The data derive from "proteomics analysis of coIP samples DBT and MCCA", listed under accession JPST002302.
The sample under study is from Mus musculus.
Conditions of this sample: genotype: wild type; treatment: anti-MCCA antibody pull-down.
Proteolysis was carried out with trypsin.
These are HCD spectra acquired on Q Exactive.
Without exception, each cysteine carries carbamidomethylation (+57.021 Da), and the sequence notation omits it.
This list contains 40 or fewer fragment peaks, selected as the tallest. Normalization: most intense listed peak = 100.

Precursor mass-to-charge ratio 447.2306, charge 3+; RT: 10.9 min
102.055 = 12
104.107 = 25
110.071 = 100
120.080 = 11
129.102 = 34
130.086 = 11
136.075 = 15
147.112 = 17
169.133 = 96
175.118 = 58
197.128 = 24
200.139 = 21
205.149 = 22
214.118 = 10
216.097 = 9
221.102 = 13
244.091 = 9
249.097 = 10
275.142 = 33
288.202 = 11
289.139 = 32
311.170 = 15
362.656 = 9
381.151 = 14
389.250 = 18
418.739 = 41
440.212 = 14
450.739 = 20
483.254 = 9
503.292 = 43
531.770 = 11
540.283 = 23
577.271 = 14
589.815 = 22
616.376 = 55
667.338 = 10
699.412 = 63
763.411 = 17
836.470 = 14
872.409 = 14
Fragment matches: 175.118 (y_1 +R); 288.202 (y_2 +I); 389.250 (y_3 +T); 503.292 (y_4 +N); 616.376 (y_5 +L); 763.411 (y_6 +M[Oxidation]); 450.739 (y_7^2 +H); 197.128 (b_2 +PV); 311.170 (b_3 +N); 440.212 (b_4 +E); 577.271 (b_5 +H); 289.139 (b_5^2); 362.656 (b_6^2 +M[Oxidation]); 699.412 (y_6-CH4SO); 836.470 (y_7-CH4SO); 418.739 (y_7-CH4SO^2); 169.133 (a_2); 214.118 (int. VN); 216.097 (int. NT); 244.091 (int. NE); 381.151 (int. NEH); 102.055 (immonium E); 110.071 (immonium H)
Top candidate: PVNEHM[Oxidation]LNTIR
Confidence: 0.99
Calculated mass: 1338.6714 Da | Explained intensity: 70% | Backbone bonds with an ion: 9 of 10 | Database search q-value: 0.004 | Protein match: ATP-dependent RNA helicase A (Dhx9, O70133) | Cleavage: one end was not made by the enzyme | Residues whose order the peaks leave open: P1-V2